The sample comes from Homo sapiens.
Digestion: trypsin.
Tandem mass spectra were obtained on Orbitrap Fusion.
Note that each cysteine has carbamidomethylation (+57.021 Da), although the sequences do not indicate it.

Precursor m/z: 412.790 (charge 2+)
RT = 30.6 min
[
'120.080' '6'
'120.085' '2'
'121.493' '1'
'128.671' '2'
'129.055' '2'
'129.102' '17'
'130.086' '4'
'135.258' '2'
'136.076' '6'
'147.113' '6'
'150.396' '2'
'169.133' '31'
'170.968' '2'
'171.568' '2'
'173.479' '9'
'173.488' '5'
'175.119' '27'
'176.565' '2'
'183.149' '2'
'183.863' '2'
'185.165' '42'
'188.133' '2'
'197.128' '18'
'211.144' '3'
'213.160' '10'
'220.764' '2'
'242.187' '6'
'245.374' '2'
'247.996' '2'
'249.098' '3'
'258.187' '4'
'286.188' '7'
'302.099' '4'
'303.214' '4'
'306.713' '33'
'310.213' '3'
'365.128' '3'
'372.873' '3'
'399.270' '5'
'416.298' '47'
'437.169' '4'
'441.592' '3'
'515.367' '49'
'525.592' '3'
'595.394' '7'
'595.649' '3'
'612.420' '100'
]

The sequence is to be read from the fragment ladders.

The precursor ion at m/z 412.790 carries charge 2+, so its neutral mass is 823.565 Da.

Reading from the C-terminal end, the y series starts at water plus a proton (19.018):
y1 175.119: +156.101 = R
y2 303.214: +128.095 = K
y3 416.298: +113.084 = L/I
y4 515.367: +99.069 = V
y5 612.420: +97.053 = P
Intact peptide (MH+) less the final y ion: 212.15 = perhaps L/I + V (order unknown)

From a start of one proton (1.007), the b ions read from the N-terminal end:
b2 213.160: +212.153 = perhaps L/I + V (order unknown)
b3 310.213: +97.053 = P

Together the steps give [212.153 Da]PVLKR, with each open stretch written as its mass. Any L could be I.

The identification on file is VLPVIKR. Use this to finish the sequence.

VL weighs 212.152, for the gap of 212.153.
The peptide's calculated mass is 823.564 Da.

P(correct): 0.99
Peak identities:
PV-CO internal 169.13
y1 175.12
LP-CO internal 183.15
a2 185.17
PV internal 197.13
LP internal 211.14
b2 213.16
IK internal 242.19
y4^2 258.19
y2-NH3 286.19
y2 303.21
y5^2 306.71
b3 310.21
y3-NH3 399.27
y3 416.30
y4 515.37
y5-NH3 595.39
y5 612.42